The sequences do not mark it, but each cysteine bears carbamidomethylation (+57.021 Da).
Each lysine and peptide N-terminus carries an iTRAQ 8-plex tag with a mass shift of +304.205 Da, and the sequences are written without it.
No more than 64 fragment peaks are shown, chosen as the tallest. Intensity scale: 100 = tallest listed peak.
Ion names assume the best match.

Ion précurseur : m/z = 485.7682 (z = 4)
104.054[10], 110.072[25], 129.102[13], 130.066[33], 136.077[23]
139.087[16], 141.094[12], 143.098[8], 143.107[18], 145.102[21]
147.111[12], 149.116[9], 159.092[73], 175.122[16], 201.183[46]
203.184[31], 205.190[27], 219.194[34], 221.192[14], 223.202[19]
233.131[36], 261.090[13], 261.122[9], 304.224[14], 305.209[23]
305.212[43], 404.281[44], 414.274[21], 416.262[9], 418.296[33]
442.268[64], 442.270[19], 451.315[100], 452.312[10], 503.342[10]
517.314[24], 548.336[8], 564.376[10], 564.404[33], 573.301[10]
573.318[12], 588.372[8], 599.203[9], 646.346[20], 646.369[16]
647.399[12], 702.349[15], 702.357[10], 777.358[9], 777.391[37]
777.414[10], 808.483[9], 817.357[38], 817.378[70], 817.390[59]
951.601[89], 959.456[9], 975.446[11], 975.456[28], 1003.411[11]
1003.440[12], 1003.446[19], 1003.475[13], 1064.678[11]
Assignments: y1 +K = 451.315, y2 +L = 564.404, b1 +H = 442.270, b2 +M = 573.318, b3 +E = 702.357, b4 +D = 817.378, b5 +W = 1003.475, a1 = 414.274, M immonium = 104.054, H immonium = 110.072, Y immonium = 136.077, W immonium = 159.092, intact tag = 305.212
Peptide matches: {"HMEDWIPYLK": 0.80, "HMENEFQRIK": 0.15}
Measured neutral mass: 1939.044 Da

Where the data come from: Material from Felis catus was analysed. Recorded for this sample: time: 7 days post-infection. Enzyme: trypsin. Instrument of acquisition: TripleTOF 5600.